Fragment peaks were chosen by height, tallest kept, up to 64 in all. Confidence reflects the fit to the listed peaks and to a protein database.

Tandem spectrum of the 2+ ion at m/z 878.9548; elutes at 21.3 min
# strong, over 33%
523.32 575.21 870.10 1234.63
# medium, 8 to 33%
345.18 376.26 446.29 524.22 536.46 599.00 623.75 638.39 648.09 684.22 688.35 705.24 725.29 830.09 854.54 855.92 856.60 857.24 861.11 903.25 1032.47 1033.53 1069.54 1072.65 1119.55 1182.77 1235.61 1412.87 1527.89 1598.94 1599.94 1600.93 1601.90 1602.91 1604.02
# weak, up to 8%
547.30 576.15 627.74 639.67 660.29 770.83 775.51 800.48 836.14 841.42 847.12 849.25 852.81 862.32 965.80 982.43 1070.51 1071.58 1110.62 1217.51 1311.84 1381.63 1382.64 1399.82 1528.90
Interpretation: [TMT6plex]-DTELSQESDFK[TMT6plex] [0.99]
Chemical formula: C70[13C]8H123N15[15N]2O28
Calculated mass: 1755.8933 Da
Explained intensity: 60%
Protein's organism: Homo sapiens
Fragment assignments:
376.26 → y1
523.32 → y2
638.39 → y3
725.29 → y4
854.54 → y5
982.43 → y6
1069.54 → y7
1182.77 → y8
1412.87 → y10
345.18 → b1
446.29 → b2
575.21 → b3
688.35 → b4
775.51 → b5
1032.47 → b7
1119.55 → b8
1234.63 → b9
1381.63 → b10
1217.51 → b9-NH3
547.30 → a3
660.29 → a4
870.10 → p-H2O++
524.22 → y2 M+1
576.15 → b3 M+1
1033.53 → b7 M+1
1070.51 → y7 M+1
1235.61 → b9 M+1
1382.64 → b10 M+1

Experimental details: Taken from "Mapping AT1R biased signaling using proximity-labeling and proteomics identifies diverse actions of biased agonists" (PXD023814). The sample is from Homo sapiens. Sample conditions: material: cells (streptavidin-enriched proximity-labeled proteins); genotype: doxycycline-inducible AT1R-APEX overexpression; extract: biotin-streptavidin enrichment; method: TMT multiplexed labeling, Orbitrap. The proteins had been digested by trypsin. Fragmentation: CID. Fragments were measured at unit resolution, so match them within 0.5 m/z.